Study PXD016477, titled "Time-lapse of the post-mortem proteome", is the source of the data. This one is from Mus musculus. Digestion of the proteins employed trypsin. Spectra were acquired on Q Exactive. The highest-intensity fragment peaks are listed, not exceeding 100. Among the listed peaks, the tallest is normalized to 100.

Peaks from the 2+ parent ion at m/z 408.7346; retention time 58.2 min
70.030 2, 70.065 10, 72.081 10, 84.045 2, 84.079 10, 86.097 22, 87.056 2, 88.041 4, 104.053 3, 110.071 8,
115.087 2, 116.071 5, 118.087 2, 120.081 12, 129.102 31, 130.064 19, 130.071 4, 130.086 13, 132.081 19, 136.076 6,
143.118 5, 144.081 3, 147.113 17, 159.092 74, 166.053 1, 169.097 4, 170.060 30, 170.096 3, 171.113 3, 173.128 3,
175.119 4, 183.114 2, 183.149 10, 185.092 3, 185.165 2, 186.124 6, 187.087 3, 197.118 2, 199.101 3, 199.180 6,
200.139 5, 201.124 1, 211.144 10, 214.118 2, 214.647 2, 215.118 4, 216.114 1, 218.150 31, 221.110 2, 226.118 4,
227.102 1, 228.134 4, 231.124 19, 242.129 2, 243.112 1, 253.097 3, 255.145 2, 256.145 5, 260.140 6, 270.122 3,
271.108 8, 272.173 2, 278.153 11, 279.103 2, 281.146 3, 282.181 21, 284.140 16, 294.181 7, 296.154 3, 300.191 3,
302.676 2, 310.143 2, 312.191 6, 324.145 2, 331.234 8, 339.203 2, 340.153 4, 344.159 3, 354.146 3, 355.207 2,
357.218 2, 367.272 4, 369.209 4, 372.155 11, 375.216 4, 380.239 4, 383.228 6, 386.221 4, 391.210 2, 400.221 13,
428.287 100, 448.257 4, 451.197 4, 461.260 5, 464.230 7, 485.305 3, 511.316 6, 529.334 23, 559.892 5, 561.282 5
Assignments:
* 147.113 = y1 +K
* 218.150 = y2 +A
* 331.234 = y3 +L
* 428.287 = y4 +P
* 214.647 = y4^2
* 529.334 = y5 +T
* 129.102 = y1-H2O
* 130.086 = y1-NH3
* 200.139 = y2-H2O
* 201.124 = y2-NH3
* 270.122 = b2-H2O
* 260.140 = a2
* 400.221 = precursor-NH3^2
* 183.149 = int PL-CO
* 211.144 = int PL
* 282.181 = int PLA
* 294.181 = int TPL-H2O
* 312.191 = int TPL
* 383.228 = int TPLA
* 70.065 = imm(P)
* 86.097 = imm(L/I)
* 159.092 = imm(W)
Top hit: WTTPLAK
Estimated probability: 0.99
Runners-up: none
Chemical formula: C39H61N9O10 | Explained intensity: 52% | Cleavages seen: 5 of 6 | From protein: Tenascin (Tnc, Q80YX1) | Residues: 1005-1011 | Measured neutral mass: 815.455 Da | Peptide ends: one end was not made by the enzyme | Stretches of unproven order: W1-T2